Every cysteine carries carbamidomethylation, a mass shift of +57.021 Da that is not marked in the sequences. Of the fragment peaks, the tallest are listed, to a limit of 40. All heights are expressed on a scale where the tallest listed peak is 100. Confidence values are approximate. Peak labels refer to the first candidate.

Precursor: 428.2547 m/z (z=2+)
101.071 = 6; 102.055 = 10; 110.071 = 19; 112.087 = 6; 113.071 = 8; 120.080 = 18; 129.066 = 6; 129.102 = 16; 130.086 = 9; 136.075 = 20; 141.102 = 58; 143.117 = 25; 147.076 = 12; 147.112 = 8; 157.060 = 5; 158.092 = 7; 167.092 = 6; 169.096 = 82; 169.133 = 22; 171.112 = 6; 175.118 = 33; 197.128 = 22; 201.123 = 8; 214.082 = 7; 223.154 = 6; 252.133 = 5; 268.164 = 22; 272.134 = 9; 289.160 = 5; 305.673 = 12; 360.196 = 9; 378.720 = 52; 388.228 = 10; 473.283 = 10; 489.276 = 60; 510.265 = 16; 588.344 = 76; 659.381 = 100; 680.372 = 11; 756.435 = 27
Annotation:
imm(R-NH3): 112.09
internal PA-CO: 141.10
internal AV-CO: 143.12
y1-NH3: 158.09
internal PA: 169.10
a2: 169.13
internal AV: 171.11
y1: 175.12
b2: 197.13
internal VT: 201.12
b3: 268.16
y2-NH3: 272.13
y2: 289.16
y7++: 378.72
y3: 388.23
y4: 489.28
y5: 588.34
y6: 659.38
y7: 756.44
ID: VPAVTVNR
Posterior probability: 99%
Next best: none
Formula: C37H66N12O11 | Calculated monoisotopic mass: 854.4974 Da | Bonds covered: 7 of 7 | Neutral mass: 854.495 Da | Stretches of unproven order: none

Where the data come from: Proteins were digested with trypsin. Instrument and fragmentation method: Q Exactive HF, HCD.